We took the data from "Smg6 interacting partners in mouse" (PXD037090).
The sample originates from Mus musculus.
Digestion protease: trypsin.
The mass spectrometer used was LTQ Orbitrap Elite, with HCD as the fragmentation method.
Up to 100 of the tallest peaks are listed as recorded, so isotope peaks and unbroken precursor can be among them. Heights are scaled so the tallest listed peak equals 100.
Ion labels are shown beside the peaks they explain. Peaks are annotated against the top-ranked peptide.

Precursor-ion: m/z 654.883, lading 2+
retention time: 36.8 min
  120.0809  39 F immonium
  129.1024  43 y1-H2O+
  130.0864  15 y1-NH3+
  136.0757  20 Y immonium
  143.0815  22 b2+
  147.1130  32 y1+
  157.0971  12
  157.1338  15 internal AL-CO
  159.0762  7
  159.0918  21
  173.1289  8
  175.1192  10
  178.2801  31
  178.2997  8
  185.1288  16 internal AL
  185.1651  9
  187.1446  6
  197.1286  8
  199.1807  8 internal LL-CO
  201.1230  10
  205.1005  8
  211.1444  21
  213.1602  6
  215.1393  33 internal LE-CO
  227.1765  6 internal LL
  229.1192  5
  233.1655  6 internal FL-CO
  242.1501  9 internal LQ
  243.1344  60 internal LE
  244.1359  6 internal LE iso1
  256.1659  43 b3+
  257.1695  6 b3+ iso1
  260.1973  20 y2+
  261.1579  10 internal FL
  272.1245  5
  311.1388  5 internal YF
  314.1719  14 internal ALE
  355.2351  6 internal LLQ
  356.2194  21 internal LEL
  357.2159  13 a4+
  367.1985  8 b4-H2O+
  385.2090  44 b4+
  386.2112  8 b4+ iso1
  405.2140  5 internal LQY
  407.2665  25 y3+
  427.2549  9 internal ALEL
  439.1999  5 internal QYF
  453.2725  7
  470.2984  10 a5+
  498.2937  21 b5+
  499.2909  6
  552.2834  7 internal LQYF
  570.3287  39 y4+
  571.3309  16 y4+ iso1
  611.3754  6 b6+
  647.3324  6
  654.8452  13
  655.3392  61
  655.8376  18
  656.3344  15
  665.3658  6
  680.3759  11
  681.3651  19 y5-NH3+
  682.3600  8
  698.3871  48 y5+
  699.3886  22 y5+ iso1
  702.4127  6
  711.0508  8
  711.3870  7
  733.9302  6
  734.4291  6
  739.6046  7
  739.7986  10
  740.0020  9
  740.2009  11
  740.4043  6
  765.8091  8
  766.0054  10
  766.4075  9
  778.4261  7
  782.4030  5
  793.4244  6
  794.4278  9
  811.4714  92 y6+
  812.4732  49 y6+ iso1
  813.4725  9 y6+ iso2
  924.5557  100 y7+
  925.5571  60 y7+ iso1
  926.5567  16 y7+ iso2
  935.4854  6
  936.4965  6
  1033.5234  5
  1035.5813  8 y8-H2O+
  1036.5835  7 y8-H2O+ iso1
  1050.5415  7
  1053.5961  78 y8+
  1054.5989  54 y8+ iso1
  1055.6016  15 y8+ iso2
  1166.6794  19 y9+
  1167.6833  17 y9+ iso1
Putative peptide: AALELLQYFLK
Est. probability: 0.99
Lower-ranked matches: nothing close
Modified residues: none | Calculated mass: 1307.7489 Da | Taxon: Mus musculus | Precursor neutral mass: 1307.751 Da | Order taken from the database: none